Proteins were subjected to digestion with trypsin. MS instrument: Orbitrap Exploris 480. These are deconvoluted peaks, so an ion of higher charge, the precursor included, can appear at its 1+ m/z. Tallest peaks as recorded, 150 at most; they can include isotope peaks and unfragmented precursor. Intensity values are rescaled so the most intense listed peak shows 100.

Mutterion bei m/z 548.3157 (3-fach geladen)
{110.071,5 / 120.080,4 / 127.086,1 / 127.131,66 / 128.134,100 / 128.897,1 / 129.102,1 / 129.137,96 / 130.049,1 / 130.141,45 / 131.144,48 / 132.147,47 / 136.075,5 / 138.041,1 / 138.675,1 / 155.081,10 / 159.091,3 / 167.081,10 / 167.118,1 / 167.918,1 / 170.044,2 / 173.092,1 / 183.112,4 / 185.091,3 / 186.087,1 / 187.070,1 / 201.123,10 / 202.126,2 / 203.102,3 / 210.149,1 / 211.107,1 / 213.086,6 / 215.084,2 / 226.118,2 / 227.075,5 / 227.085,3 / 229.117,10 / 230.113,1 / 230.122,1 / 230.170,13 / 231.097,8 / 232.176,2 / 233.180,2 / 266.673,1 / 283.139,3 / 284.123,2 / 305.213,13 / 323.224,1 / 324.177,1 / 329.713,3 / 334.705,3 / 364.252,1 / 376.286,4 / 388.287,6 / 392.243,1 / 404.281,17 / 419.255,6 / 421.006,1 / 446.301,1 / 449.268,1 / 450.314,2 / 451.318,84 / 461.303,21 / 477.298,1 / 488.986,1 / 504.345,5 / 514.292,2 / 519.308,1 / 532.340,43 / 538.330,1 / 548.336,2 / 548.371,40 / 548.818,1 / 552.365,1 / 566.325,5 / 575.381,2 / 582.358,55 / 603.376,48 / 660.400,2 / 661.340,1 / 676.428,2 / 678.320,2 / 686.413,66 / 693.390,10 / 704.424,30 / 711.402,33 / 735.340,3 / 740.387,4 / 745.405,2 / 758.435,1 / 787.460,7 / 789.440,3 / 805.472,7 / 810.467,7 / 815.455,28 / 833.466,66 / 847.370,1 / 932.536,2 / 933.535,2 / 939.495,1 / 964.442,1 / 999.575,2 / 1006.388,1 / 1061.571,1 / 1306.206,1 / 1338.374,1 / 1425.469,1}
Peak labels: 451.318 -> y1 +K(tmtpro); 582.358 -> y2 +M; 711.402 -> y3 +E; 810.467 -> y4 +V; 404.281 -> b1 +(tmtpro)-V; 461.303 -> b2 +G; 532.340 -> b3 +A; 603.376 -> b4 +A; 704.424 -> b5 +T; 833.466 -> b6 +E; 932.536 -> b7 +V; 1061.571 -> b8 +E; 693.390 -> y3-H2O; 686.413 -> b5-H2O; 815.455 -> b6-H2O; 376.286 -> a1; 504.345 -> a3; 575.381 -> a4; 676.428 -> a5; 805.472 -> a6; 155.081 -> internal AT-H2O; 173.092 -> internal AT; 201.123 -> internal EV-CO; 203.102 -> internal TE-CO; 211.107 -> internal EV-H2O; 213.086 -> internal TE-H2O; 229.117 -> internal EV; 231.097 -> internal TE; 305.213 -> intact tag; 127.131 -> reporter; 128.134 -> reporter; 129.137 -> reporter; 130.141 -> reporter; 131.144 -> reporter; 132.147 -> reporter; 202.126 -> internal EV-CO iso1; 230.122 -> internal EV iso1
Best hit: (tmtpro)-VGAATEVEMK(tmtpro) (secure)
Elemental formula: C59[13C]14H125N13[15N]4O22S
Calculated mass: 1641.9257 Da
Intensity explained: 83%
Backbone bonds with an ion: 9 of 9
Order taken from the database: none